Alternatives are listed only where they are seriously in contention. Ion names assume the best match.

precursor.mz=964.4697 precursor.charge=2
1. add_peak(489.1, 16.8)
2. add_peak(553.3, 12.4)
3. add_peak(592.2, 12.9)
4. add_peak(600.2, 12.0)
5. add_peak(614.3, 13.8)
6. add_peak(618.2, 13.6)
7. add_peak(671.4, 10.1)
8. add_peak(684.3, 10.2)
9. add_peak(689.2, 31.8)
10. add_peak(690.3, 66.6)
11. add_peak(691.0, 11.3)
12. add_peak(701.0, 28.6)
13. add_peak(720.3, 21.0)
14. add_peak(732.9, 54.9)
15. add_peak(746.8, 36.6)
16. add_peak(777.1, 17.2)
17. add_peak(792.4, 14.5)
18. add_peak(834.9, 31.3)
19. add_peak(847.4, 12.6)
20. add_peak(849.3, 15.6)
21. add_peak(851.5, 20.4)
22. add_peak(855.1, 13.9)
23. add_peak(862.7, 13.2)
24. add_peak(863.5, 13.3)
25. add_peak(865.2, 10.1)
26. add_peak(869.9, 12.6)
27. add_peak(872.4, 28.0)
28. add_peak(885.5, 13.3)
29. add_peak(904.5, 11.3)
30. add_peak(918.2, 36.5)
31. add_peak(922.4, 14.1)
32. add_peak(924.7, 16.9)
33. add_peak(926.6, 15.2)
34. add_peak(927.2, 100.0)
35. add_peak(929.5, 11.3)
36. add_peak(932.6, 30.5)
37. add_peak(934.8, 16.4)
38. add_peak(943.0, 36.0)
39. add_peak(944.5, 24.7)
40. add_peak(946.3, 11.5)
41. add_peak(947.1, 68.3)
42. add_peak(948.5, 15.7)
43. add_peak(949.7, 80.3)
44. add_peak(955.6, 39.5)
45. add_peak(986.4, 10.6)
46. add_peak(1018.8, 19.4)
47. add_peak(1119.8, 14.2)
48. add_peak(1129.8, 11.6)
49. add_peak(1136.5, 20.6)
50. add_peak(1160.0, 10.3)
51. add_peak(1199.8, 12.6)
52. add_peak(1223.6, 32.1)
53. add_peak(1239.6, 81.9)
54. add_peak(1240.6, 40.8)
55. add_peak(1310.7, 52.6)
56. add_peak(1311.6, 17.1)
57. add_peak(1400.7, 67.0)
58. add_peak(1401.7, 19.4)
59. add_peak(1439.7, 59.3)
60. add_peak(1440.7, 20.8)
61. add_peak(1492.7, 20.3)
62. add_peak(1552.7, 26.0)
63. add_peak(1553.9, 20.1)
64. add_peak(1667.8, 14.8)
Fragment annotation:
| m/z | ion |
|---|---|
| 489.1 | y5 |
| 618.2 | y6 |
| 689.2 | y7 |
| 885.5 | y9 |
| 1136.5 | y12 |
| 1223.6 | y13 |
| 872.4 | y17++ |
| 592.2 | b5 |
| 792.4 | b7 |
| 849.3 | b8 |
| 986.4 | b9 |
| 1239.6 | b12 |
| 1310.7 | b13 |
| 1439.7 | b14 |
| 720.3 | b14++ |
| 1552.7 | b15 |
| 777.1 | b15++ |
| 1667.8 | b16 |
| 927.2 | b18++ |
| 600.2 | y6-H2O |
| 955.6 | precursor-H2O++ |
| 1240.6 | b12 13C |
| 1311.6 | b13 13C |
| 1440.7 | b14 13C |
| 1553.9 | b15 13C |
Peptide: ALMEFLSGHGPVAELDGQG (prob. 99%)
Chemical formula: C84H130N22O28S
Calculated monoisotopic mass: 1926.9146 Da
Error: +5.3 ppm
Bonds covered: 13 of 18
Organism: Acidithiobacillus caldus
Measured neutral mass: 1926.925 Da

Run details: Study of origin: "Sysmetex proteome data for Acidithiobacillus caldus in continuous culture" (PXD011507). The specimen is from Acidithiobacillus caldus. Experimental condition: strain: DSM 8584; genome: GCF_000175575.2; setting: axenic continuous culture, 38 °C; medium: Mackintosh basal salt medium with 5 mM potassium tetrathionate, pH 2.0. The protease used was trypsin. MS/MS on LTQ Orbitrap Elite, fragmentation by CID. Fragment m/z values are accurate only to about 0.5.